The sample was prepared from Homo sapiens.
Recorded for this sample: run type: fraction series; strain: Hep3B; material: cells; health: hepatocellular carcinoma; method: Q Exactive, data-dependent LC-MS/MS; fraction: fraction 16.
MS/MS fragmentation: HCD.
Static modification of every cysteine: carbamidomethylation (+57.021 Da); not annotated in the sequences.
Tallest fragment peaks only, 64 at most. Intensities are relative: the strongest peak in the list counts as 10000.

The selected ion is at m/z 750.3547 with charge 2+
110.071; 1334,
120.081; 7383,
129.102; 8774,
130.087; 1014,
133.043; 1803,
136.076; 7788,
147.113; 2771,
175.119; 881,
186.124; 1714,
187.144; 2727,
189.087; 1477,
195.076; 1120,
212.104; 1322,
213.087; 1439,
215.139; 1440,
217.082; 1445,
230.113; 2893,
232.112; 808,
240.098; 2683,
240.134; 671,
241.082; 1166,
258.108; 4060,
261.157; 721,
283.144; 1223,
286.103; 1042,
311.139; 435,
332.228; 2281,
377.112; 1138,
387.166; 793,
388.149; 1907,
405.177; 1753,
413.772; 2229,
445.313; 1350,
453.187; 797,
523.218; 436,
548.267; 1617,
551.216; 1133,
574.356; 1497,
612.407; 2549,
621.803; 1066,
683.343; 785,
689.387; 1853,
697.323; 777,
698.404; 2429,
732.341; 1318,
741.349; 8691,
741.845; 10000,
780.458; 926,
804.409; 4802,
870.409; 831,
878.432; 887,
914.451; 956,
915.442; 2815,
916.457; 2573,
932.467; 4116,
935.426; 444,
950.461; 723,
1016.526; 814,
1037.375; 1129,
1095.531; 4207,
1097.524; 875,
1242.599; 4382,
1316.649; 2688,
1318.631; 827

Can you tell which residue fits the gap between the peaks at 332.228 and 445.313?
The interval measures 113.085 and matches leucine or isoleucine (L/I), residue mass 113.084.

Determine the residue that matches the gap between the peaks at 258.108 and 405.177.
The separation is 147.069, consistent with phenylalanine (F) at residue mass 147.068.

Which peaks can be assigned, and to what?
{"y_1 +K": 147.113, "y_3 +GK": 332.228, "y_4 +L": 445.313, "y_5 +E": 574.356, "y_6 +D": 689.387, "y_7 +D": 804.409, "y_8 +Q": 932.467, "y_9 +Y": 1095.531, "y_9(2+)": 548.267, "y_10 +F": 1242.599, "y_10(2+)": 621.803, "b_2 +QE": 258.108, "b_3 +F": 405.177, "y_1-H2O": 129.102, "y_1-NH3": 130.087, "y_8-H2O": 914.451, "y_8-NH3": 915.442, "b_2-H2O": 240.098, "b_2-NH3": 241.082, "b_3-H2O": 387.166, "b_3-NH3": 388.149, "b_4-NH3": 551.216, "b_8-H2O": 1037.375, "a_2": 230.113, "prec-H2O(2+)": 741.349, "prec-NH3(2+)": 741.845, "int(GK)": 186.124, "int(FY-CO)": 283.144, "int(FY)": 311.139, "imm F": 120.081, "imm Y": 136.076}

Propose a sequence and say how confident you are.
1) QEFYQDDELGKK [firm, 99%]

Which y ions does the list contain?
y1, y3, y4, y5, y6, y7, y8, y9 and y10.

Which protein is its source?
DNA replication licensing factor MCM7 (MCM7, P33993), residues 18 to 29.

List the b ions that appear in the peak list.
b2 and b3.